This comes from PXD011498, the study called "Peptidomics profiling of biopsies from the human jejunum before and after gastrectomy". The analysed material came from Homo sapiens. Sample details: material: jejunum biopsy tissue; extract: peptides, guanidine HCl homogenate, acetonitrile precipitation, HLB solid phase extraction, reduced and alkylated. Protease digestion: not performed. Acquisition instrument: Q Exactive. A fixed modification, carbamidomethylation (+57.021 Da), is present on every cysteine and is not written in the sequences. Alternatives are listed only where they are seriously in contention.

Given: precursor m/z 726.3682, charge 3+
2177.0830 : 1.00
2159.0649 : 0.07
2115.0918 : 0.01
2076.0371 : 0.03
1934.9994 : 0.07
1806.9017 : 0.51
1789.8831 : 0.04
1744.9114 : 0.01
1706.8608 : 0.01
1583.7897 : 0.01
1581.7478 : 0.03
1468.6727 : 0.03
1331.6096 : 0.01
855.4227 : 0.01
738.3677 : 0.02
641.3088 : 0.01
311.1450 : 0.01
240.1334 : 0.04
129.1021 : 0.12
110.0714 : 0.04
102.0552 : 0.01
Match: (ac)-AEKPKLHYFNARGRMEST
Confidence in the match: 0.90
Other contenders: nothing close
Monoisotopic mass: 2176.0848 Da
Precursor mass error: -0.9 ppm
Matched intensity: 84%
Bond coverage: 6 of 17
Source protein: Glutathione S-transferase A1 (GSTA1, P08263)
Location: 2-19
Observed mass: 2176.083 Da
Stretches of unproven order: A1-E2, Y8-T18
Identified fragments:
2177.0830 : 1.00 <prec>
2159.0649 : 0.07 <unassigned>
2115.0918 : 0.01 <unassigned>
2076.0371 : 0.03 <unassigned>
1934.9994 : 0.07 <y16>
1806.9017 : 0.51 <y15>
1789.8831 : 0.04 <y15-17>
1744.9114 : 0.01 <unassigned>
1706.8608 : 0.01 <unassigned>
1583.7897 : 0.01 <unassigned>
1581.7478 : 0.03 <y13>
1468.6727 : 0.03 <y12>
1331.6096 : 0.01 <y11>
855.4227 : 0.01 <y14(2+)>
738.3677 : 0.02 <unassigned>
641.3088 : 0.01 <unassigned>
311.1450 : 0.01 <unassigned>
240.1334 : 0.04 <unassigned>
129.1021 : 0.12 <unassigned>
110.0714 : 0.04 <imm H>
102.0552 : 0.01 <y1-18>